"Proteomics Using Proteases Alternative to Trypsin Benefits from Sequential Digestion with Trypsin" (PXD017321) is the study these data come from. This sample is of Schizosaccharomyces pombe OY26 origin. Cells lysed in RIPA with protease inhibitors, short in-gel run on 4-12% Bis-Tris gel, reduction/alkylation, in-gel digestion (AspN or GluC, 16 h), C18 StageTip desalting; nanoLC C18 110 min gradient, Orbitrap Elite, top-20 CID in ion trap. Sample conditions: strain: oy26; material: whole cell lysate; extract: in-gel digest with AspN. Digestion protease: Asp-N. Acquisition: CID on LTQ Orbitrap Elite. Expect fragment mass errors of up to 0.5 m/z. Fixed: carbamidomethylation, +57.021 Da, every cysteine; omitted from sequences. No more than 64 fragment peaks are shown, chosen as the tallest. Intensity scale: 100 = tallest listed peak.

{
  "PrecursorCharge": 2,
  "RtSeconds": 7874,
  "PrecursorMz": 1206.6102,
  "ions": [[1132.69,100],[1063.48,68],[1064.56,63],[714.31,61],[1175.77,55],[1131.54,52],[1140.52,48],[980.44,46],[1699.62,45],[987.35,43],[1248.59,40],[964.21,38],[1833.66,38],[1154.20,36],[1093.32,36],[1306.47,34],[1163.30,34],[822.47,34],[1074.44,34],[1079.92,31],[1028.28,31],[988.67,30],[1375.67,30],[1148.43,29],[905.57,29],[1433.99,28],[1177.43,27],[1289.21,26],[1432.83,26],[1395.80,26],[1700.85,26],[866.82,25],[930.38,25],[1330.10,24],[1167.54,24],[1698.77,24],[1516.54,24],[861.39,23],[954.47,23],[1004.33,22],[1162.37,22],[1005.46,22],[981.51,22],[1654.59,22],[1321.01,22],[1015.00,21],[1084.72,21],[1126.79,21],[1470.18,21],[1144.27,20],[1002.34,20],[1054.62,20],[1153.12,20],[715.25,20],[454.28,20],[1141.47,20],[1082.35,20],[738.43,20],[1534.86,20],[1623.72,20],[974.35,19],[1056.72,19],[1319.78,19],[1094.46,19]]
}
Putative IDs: {"DGNPSTM(ox)NFLTSPVIVAAKIFSS": "90%"}
Cleavages seen: 7 of 22
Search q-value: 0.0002
Species: Schizosaccharomyces pombe
Neutral mass: 2411.206 Da
Order not fixed by the main ion series: D1-N3, S5-F9, T11-S12, P13-I15, V16-S22
Interpreted peaks:
b(5)-NH3 454.28
y(8) 822.47
b(9) 980.44
b(9) 13C 981.51
y(19)++ 1015.00
y(20)-H2O++ 1054.62
y(20)++ 1063.48
b(10) 1093.32
b(10) 13C 1094.46
y(11) 1131.54
b(22)++ 1154.20
b(11)-NH3 1177.43
y(13) 1319.78
y(14) 1432.83
y(14) 13C 1433.99